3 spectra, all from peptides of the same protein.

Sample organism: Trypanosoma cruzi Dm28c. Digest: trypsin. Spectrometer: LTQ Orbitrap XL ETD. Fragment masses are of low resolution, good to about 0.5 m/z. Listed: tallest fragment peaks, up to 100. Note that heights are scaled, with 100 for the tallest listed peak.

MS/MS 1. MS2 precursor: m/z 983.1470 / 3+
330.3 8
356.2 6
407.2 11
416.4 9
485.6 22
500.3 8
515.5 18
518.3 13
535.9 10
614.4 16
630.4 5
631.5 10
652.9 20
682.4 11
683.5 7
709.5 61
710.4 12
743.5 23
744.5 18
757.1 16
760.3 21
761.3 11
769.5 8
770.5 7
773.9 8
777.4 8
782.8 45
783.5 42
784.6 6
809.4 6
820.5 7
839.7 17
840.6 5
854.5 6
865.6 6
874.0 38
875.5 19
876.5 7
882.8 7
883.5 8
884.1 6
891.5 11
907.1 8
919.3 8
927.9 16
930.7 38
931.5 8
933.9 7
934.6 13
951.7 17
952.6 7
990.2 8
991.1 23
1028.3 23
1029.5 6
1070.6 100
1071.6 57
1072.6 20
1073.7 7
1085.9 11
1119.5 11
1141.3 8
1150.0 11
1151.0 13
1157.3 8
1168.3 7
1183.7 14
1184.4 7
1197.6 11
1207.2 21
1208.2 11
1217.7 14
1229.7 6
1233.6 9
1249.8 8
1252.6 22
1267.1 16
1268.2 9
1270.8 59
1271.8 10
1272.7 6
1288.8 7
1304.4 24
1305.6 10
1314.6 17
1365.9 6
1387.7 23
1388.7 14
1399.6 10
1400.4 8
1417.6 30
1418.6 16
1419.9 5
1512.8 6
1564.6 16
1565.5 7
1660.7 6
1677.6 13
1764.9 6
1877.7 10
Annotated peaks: 416.4 (y3), 485.6 (y8(2+)), 500.3 (b4-H2O), 515.5 (y4), 518.3 (b4), 535.9 (y9(2+)), 614.4 (y5), 631.5 (b5), 709.5 (b12(2+)), 743.5 (y6), 757.1 (y13-H2O(2+)), 760.3 (b6), 761.3 (b6 isotope), 773.9 (b13-H2O(2+)), 782.8 (b13(2+)), 839.7 (b14(2+)), 854.5 (y7-H2O), 874.0 (b15-H2O(2+)), 875.5 (b7), 876.5 (b7 isotope), 882.8 (b15(2+)), 930.7 (b16-H2O(2+)), 990.2 (b17(2+)), 1028.3 (y18-H2O(2+)), 1070.6 (y9), 1071.6 (y9 isotope), 1119.5 (b9), 1183.7 (y10), 1233.6 (b10), 1267.1 (b22(2+)), 1270.8 (y11), 1271.8 (y11 isotope), 1304.4 (b11), 1365.9 (y12-H2O), 1417.6 (b12), 1418.6 (b12 isotope), 1564.6 (b13), 1565.5 (b13 isotope), 1660.7 (b14-NH3), 1677.6 (b14), 1764.9 (b15)
Rank 1: MEEQLEDDENALFLSLTPEEVVQLR
Estimated probability: 0.99
Alternative assignments: none in contention

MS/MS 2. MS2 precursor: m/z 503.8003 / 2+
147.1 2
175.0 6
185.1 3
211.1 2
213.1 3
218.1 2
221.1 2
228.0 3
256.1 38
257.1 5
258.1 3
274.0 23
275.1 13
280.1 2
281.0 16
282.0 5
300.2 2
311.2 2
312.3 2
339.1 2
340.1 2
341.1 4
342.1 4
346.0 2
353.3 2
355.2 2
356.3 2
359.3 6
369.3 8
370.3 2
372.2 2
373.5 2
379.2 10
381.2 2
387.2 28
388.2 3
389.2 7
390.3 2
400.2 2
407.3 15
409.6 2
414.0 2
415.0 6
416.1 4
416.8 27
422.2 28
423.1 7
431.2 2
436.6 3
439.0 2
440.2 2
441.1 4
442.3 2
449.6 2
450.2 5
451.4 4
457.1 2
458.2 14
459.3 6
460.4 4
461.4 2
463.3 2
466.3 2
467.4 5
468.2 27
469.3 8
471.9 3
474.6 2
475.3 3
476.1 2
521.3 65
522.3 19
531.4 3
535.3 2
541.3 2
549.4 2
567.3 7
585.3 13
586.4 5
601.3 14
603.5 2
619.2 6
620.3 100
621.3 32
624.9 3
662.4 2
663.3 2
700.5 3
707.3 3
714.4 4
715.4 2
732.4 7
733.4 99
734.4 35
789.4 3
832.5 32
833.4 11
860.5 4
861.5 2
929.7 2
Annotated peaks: 175.0 (b2), 218.1 (y2), 256.1 (b3-H2O), 274.0 (b3), 275.1 (y3), 359.3 (a4), 387.2 (b4), 388.2 (b4 isotope), 416.8 (y8(2+)), 422.2 (y4), 423.1 (y4 isotope), 458.2 (a5), 468.2 (b5-H2O), 469.3 (b5-H2O isotope), 521.3 (y5), 522.3 (y5 isotope), 567.3 (b6-H2O), 585.3 (b6), 586.4 (b6 isotope), 620.3 (y6), 621.3 (y6 isotope), 714.4 (b7-H2O), 732.4 (b7), 733.4 (y7), 734.4 (y7 isotope), 789.4 (b8), 832.5 (y8), 833.4 (y8 isotope), 860.5 (b9), 861.5 (b9 isotope)
Rank 1: SSVLVVFGAK
Estimated probability: 0.99
Alternative assignments: none in contention

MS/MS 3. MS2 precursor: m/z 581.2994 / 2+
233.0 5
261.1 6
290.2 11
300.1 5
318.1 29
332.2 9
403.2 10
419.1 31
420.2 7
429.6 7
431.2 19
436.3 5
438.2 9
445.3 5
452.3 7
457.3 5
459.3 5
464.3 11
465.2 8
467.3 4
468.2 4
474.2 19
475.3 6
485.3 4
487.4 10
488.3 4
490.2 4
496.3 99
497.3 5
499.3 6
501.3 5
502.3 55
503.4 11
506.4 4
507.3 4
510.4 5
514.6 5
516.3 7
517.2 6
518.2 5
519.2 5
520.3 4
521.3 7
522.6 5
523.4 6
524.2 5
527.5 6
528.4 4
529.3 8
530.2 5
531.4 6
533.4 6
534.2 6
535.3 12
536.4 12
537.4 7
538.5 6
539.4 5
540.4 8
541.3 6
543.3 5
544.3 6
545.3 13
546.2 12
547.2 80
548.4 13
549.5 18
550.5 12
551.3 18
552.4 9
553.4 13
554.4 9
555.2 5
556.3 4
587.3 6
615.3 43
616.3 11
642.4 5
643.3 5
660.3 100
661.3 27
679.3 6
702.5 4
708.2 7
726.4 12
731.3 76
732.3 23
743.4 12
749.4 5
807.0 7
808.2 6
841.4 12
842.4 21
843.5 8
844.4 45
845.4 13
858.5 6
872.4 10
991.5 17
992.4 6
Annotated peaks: 290.2 (y2 or a3), 300.1 (b3-H2O), 318.1 (b3), 403.2 (a4), 419.1 (y3), 420.2 (y3 isotope), 431.2 (b4), 474.2 (a5), 496.3 (y8(2+)), 502.3 (b5), 503.4 (b5 isotope), 547.2 (y4), 548.4 (y4 isotope), 615.3 (b6), 616.3 (b6 isotope), 660.3 (y5), 661.3 (y5 isotope), 726.4 (b7-NH3), 731.3 (y6), 732.3 (y6 isotope), 743.4 (b7), 844.4 (y7), 845.4 (y7 isotope), 872.4 (b8), 991.5 (y8), 992.4 (y8 isotope)
Rank 1: AVM[Oxidation]LALQEDR
Estimated probability: 0.99
Alternative assignments: none in contention

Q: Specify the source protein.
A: Uncharacterized protein (TCDM_07430, V5AUM8).

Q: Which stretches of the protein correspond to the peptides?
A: AVMLALQEDR (38-47), SSVLVVFGAK (227-236), MEEQLEDDENALFLSLTPEEVVQLR (237-261).

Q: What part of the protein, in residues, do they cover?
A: 16% (45 of 276 residues).